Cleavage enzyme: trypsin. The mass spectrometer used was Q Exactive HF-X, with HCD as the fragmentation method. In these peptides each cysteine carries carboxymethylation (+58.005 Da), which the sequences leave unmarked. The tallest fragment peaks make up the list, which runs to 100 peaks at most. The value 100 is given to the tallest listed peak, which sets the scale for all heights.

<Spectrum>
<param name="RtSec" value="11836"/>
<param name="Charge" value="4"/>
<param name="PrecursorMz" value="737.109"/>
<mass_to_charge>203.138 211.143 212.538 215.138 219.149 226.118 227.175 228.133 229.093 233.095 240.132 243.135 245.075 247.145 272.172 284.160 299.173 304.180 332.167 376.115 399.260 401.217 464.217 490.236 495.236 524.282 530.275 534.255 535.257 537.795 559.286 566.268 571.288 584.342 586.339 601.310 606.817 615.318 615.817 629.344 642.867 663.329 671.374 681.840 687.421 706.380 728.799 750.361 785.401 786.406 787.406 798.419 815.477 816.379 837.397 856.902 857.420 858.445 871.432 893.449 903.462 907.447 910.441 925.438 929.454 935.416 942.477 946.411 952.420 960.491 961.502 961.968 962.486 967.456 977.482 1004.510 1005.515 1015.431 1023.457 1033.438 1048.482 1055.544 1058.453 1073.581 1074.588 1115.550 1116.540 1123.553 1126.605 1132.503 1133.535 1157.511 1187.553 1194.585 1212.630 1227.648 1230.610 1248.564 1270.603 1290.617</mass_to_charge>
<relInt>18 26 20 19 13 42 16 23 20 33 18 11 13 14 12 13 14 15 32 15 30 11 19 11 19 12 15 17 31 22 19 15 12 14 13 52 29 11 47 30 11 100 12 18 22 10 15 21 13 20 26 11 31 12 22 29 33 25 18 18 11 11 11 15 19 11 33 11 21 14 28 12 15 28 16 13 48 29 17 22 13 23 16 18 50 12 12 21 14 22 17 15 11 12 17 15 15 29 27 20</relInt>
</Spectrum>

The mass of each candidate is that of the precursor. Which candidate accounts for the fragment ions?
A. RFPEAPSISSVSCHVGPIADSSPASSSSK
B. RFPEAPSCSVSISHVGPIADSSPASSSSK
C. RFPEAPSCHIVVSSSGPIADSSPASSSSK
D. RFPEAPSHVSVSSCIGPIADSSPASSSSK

B fits best. Matched b and y ions: 15 for A, 19 for B, 16 for C and 15 for D.

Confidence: strong, 90%
Peak assignments:
mz,ion
304.180,b2
332.167,y7++
495.236,y5
530.275,b4
566.268,y6
601.310,b5
663.329,y7
750.361,y8
785.401,b7
837.397,y9
856.902,b16++
907.447,y19++
946.411,b8
952.420,y10
961.968,b18++
1015.431,b9-H2O
1023.457,y11
1033.438,b9
1132.503,b10
1133.535,b22-NH3++
1290.617,y14